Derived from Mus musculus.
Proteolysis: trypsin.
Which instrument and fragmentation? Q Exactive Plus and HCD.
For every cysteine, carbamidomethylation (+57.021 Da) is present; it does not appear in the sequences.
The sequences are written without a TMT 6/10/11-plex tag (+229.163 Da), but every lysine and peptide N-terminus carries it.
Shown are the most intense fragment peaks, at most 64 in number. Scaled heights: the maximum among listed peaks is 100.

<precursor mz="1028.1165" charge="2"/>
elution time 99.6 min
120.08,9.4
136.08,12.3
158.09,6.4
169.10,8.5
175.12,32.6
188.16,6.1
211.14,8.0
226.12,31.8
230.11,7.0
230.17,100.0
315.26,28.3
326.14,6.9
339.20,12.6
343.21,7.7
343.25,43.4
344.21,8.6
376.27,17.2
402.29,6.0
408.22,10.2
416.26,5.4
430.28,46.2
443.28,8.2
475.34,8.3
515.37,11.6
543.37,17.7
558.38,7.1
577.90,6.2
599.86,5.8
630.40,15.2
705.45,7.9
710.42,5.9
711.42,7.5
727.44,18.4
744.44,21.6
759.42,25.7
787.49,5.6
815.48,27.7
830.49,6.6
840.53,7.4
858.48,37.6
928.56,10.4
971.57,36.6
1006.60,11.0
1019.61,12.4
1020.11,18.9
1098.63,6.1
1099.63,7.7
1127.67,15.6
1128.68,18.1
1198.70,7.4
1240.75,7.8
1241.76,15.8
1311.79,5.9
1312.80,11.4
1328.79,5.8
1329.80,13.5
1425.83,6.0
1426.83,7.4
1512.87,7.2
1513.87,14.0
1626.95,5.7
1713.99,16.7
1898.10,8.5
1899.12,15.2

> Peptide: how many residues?
17 amino acid residues.

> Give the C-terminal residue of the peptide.
Arginine, i.e. R.

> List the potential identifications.
LSLSNAISTVLPLTQLR, 0.99

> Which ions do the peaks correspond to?
y1 +R 175.12
y3 +QL 416.26
y6 +PLT 727.44
y7 +L 840.53
y10 +STV 1127.67
y11 +I 1240.75
y12 +A 1311.79
y14 +SN 1512.87
b1 +L 343.25
b2 +S 430.28
b3 +L 543.37
b4 +S 630.40
b5 +N 744.44
b6 +A 815.48
b7 +I 928.56
b11 1328.79
b12 +P 1425.83
y1-NH3 158.09
y6-NH3 710.42
b9-H2O 1098.63
a1 315.26
a2 402.29
a3 515.37
a6 787.49
parent-NH3^2 1019.61
int(LP) 211.14
int(TQ) 230.11
intact tag 230.17
parent-NH3^2 M+1 1020.11
b9-H2O M+1 1099.63
y10 M+1 1128.68
b12 M+1 1426.83

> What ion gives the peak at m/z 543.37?
mz=543.37; ion=b3; description=the first 3 residues (LSL), charge 1+

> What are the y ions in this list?
y1, y3, y6, y7, y10, y11, y12 and y14.